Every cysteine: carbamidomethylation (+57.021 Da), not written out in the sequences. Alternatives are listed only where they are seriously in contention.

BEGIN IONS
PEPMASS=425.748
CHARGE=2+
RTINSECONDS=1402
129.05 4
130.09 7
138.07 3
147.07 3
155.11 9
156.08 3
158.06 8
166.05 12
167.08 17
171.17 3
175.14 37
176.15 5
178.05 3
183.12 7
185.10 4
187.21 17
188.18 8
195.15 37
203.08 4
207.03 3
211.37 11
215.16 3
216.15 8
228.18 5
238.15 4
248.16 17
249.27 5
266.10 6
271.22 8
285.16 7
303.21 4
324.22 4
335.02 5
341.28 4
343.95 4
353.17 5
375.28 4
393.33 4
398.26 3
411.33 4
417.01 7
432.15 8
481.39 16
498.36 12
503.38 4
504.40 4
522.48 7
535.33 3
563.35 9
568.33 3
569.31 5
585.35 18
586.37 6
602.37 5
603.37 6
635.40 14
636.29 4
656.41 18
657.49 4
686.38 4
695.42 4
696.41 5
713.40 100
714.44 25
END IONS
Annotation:
175.14	y1
498.36	y4
585.35	y5
656.41	y6
713.40	y7
195.15	b2
266.10	b3
353.17	b4
563.35	b6
158.06	y1-NH3
271.22	y2-NH3
481.39	y4-NH3
568.33	y5-NH3
695.42	y7-H2O
696.41	y7-NH3
248.16	b3-H2O
432.15	b5-H2O
167.08	a2
238.15	a3
535.33	a6
586.37	y5 13C
657.49	y6 13C
714.44	y7 13C
Candidate: HGASPLLR
Probability: 0.99
Alternative assignments: none
Chemical formula: C37H63N13O10; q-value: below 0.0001; Source protein: 1,4-alpha-glucan branching enzyme (MSMEG_2349, A0QUV4); Residues: 132-139; Species: Mycolicibacterium smegmatis; Measured neutral mass: 849.481 Da; Order not shown by the fragments: P5-L6

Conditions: Sample organism: Mycolicibacterium smegmatis. Conditions of this sample: material: whole cells; medium: Middlebrook 7H9; time: mid-exponential phase (OD600 0.8); genotype: nagA deletion mutant. The digest was prepared with trypsin. The experiment used Orbitrap Fusion as its mass spectrometer. Expect fragment mass errors of up to 0.5 m/z.